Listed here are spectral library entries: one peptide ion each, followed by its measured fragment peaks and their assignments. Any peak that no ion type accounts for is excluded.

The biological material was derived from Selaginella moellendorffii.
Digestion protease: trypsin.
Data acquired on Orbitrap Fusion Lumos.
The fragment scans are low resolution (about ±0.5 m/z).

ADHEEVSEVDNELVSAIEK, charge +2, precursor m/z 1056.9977
<p m="547.5" h="185"/> (y5)
<p m="582.4" h="193"/> (b5)
<p m="646.5" h="120"/> (y6)
<p m="681.5" h="341"/> (b6)
<p m="879.7" h="189"/> (b8-H2O)
<p m="888.8" h="116"/> (y8)
<p m="964.3" h="610"/> (y17++)
<p m="996.7" h="619"/> (b9)
<p m="997.8" h="259"/> (b9 isotope)
<p m="1002.8" h="420"/> (y9)
<p m="1003.9" h="180"/> (y9 isotope)
<p m="1111.8" h="165"/> (b10)
<p m="1117.9" h="699"/> (y10)
<p m="1118.8" h="290"/> (y10 isotope)
<p m="1216.9" h="357"/> (y11)
<p m="1218.0" h="196"/> (y11 isotope)
<p m="1346.0" h="259"/> (y12)
<p m="1347.0" h="135"/> (y12 isotope)
<p m="1354.8" h="128"/> (b12)
<p m="1433.0" h="999"/> (y13)
<p m="1434.1" h="310"/> (y13 isotope)
<p m="1532.1" h="270"/> (y14)
<p m="1533.1" h="160"/> (y14 isotope)
<p m="1567.0" h="477"/> (b14)
<p m="1661.2" h="259"/> (y15)
Assignment confidence: very strong

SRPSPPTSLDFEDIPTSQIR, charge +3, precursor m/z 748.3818
<p m="658.2" h="159"/> (b12++)
<p m="701.5" h="836"/> (y6)
<p m="702.5" h="290"/> (y6 isotope)
<p m="715.7" h="334"/> (b13++)
<p m="763.2" h="213"/> (b14-H2O++ or b14-NH3++)
<p m="772.3" h="999"/> (b14++)
<p m="908.5" h="25"/> (y16++)
<p m="929.7" h="110"/> (y8)
<p m="930.7" h="59"/> (y8 isotope)
<p m="978.5" h="81"/> (b18++)
<p m="1035.4" h="109"/> (b19++)
Assignment confidence: very strong

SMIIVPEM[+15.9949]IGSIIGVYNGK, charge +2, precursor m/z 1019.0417
<p m="481.4" h="95"/> (y4)
<p m="544.5" h="119"/> (b5)
<p m="747.7" h="202"/> (y14++)
<p m="863.9" h="76"/> (y8)
<p m="950.7" h="77"/> (y9)
<p m="1007.8" h="153"/> (y10)
<p m="1288.1" h="146"/> (b12)
<p m="1401.2" h="120"/> (b13)
<p m="1494.0" h="999"/> (y14)
<p m="1495.0" h="360"/> (y14 isotope)
<p m="1557.2" h="146"/> (b15)
<p m="1593.1" h="86"/> (y15)
Assignment confidence: very strong

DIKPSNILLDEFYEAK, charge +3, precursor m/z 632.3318
<p m="357.3" h="118"/> (b3)
<p m="432.4" h="120"/> (b8-H2O++)
<p m="441.6" h="656"/> (b8++)
<p m="508.1" h="452"/> (y8++)
<p m="510.4" h="299"/> (y4)
<p m="555.6" h="331"/> (b10++ or y9-H2O++)
<p m="619.8" h="561"/> (b11++)
<p m="655.5" h="230"/> (b6)
<p m="657.5" h="266"/> (y5)
<p m="693.7" h="273"/> (b12++)
<p m="740.6" h="116"/> (a7)
<p m="750.6" h="165"/> (b7-H2O)
<p m="751.6" h="191"/> (b7-NH3)
<p m="768.6" h="856"/> (b7)
<p m="769.6" h="340"/> (b7 isotope)
<p m="786.6" h="334"/> (y6)
<p m="787.7" h="164"/> (y6 isotope)
<p m="834.2" h="434"/> (y14++)
<p m="875.4" h="316"/> (b15++)
<p m="881.7" h="590"/> (b8)
<p m="882.7" h="390"/> (b8 isotope)
<p m="901.6" h="999"/> (y7)
<p m="902.6" h="422"/> (y7 isotope)
<p m="1014.6" h="815"/> (y8)
<p m="1015.6" h="480"/> (y8 isotope)
<p m="1127.7" h="122"/> (y9)
Assignment confidence: very strong